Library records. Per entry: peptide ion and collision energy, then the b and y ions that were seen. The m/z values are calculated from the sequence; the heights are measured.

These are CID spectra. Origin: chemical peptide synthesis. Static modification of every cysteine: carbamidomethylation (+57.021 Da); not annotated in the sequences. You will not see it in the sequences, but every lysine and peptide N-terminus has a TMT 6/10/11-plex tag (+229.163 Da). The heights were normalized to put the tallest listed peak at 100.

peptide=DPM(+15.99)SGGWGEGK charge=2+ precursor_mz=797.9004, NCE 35
[345.197, 100](b1) [376.276, 6](y1) [433.297, 47](y2) [442.250, 2](b2) [562.340, 6](y3)
[589.285, 3](b3) [619.361, 34](y4) [625.805, 19](y10++) [676.317, 4](b4) [733.339, 4](b5)
[805.441, 9](y5) [862.462, 12](y6) [919.484, 19](y7) [976.440, 7](b7) [1006.516, 19](y8)
[1033.461, 3](b8) [1153.551, 1](y9) [1162.504, 16](b9) [1219.525, 2](b10) [1250.604, 53](y10)

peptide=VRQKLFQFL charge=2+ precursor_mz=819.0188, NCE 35
[329.239, 2](b1) [485.340, 7](b2) [542.374, 9](b5++) [613.398, 2](b3) [615.908, 25](b6++)
[654.903, 3](y8++) [679.937, 100](b7++) [753.471, 64](b8++) [970.656, 1](b4) [1024.639, 3](y6)
[1083.740, 3](b5) [1152.698, 5](y7) [1230.809, 5](b6) [1308.799, 2](y8) [1358.867, 2](b7)

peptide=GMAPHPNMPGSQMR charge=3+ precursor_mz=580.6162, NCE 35
[175.119, 2](y1) [287.192, 1](b1) [306.159, 2](y2) [338.166, 4](y6++) [362.194, 20](b5++)
[403.686, 2](y7++) [410.720, 2](b6++) [418.232, 5](b2) [434.218, 1](y3) [467.742, 33](b7++)
[489.269, 39](b3) [509.234, 50](y9++) [521.250, 3](y4) [533.262, 30](b8++) [586.322, 13](b4)
[610.299, 3](b10++) [626.290, 2](y11++) [653.815, 2](b11++) [675.324, 100](y6) [717.845, 7](b12++)
[723.381, 99](b5) [783.365, 9](b13++) [806.365, 25](y7) [920.408, 11](y8) [1017.460, 28](y9)

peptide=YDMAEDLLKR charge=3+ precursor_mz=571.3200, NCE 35
[175.119, 3](y1) [323.234, 1](y3++) [379.776, 100](y4++) [393.234, 2](b1) [437.290, 18](y5++)
[508.260, 17](b2) [537.329, 2](y7++) [602.850, 22](y8++) [639.301, 5](b3) [660.363, 7](y9++)
[710.338, 6](b4) [758.545, 1](y4) [769.420, 20](b9++) [839.381, 10](b5) [954.408, 32](b6)
[1067.492, 2](b7)

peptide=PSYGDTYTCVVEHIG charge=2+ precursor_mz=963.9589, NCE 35
[326.182, 3](y3) [455.225, 2](y4) [554.293, 2](y5) [577.318, 1](b3) [634.340, 2](b4)
[653.362, 2](y6) [675.803, 1](y12++) [749.367, 6](b5) [757.335, 2](y13++) [813.392, 3](y7)
[850.414, 10](b6) [869.901, 100](b13++) [914.440, 11](y8) [926.443, 65](b14++) [1013.478, 4](b7)
[1077.503, 2](y9) [1114.525, 3](b8) [1178.551, 2](y10) [1274.556, 3](b9) [1373.625, 7](b10)
[1472.693, 8](b11) [1600.695, 1](y14) [1601.735, 15](b12)

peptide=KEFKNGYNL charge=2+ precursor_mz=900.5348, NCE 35
[587.428, 8](b1) [610.902, 7](b4++) [667.924, 19](b5++) [696.434, 13](b6++) [716.471, 11](b2)
[777.966, 20](b7++) [834.987, 100](b8++) [863.539, 4](b3) [937.530, 4](y6) [1084.599, 10](y7)
[1213.641, 8](y8) [1220.797, 2](b4)

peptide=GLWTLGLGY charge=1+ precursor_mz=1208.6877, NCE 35
[400.276, 10](b2) [586.355, 27](b3) [687.403, 44](b4) [800.487, 47](b5) [857.508, 91](b6)
[970.592, 100](b7) [1027.614, 56](b8)

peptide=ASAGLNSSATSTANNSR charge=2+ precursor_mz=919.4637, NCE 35
[262.151, 2](y2) [301.207, 28](b1) [376.194, 6](y3) [388.239, 39](b2) [459.276, 41](b3)
[490.237, 12](y4) [516.298, 59](b4) [561.274, 22](y5) [629.382, 54](b5) [662.322, 26](y6)
[725.848, 2](y15++) [743.425, 59](b6) [749.354, 41](y7) [769.364, 1](y16++) [830.457, 42](b7)
[850.401, 45](y8) [988.526, 42](b9) [1008.470, 42](y10) [1089.574, 48](b10) [1095.503, 63](y11)
[1176.606, 22](b11) [1209.545, 100](y12) [1277.653, 18](b12) [1322.630, 24](y13) [1348.691, 21](b13)
[1379.651, 92](y14) [1450.688, 46](y15) [1462.734, 18](b14) [1537.720, 94](y16) [1576.776, 7](b15)
[1663.808, 20](b16)

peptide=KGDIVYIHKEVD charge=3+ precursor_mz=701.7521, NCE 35
[294.218, 2](b1++) [362.156, 3](y3) [380.242, 40](b3++) [428.740, 8](y5++) [436.784, 13](b4++)
[485.282, 4](y6++) [486.318, 29](b5++) [566.814, 11](y7++) [567.850, 54](b6++) [587.428, 17](b1)
[616.348, 2](y8++) [624.392, 100](b7++) [644.450, 11](b2) [672.890, 8](y9++) [692.921, 8](b8++)
[719.414, 16](y4) [758.914, 2](y11++) [759.477, 14](b3) [856.473, 27](y5) [871.550, 3](b9++)
[872.561, 6](b4) [936.072, 1](b10++) [969.557, 10](y6) [971.629, 8](b5) [1132.620, 8](y7)
[1134.692, 6](b6) [1231.688, 3](y8) [1247.776, 9](b7) [1344.772, 7](y9)

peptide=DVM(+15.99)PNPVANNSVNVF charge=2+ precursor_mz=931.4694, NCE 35
[379.198, 11](y3) [444.266, 22](b2) [591.301, 44](b3) [679.341, 11](y6) [793.384, 33](y7)
[802.397, 67](b5) [864.421, 44](y8) [899.449, 100](b6) [998.518, 100](b7) [1060.542, 33](y10)
[1069.555, 78](b8) [1183.598, 33](b9) [1271.638, 22](y12) [1297.641, 11](b10) [1418.673, 11](y13)
[1483.741, 33](b12)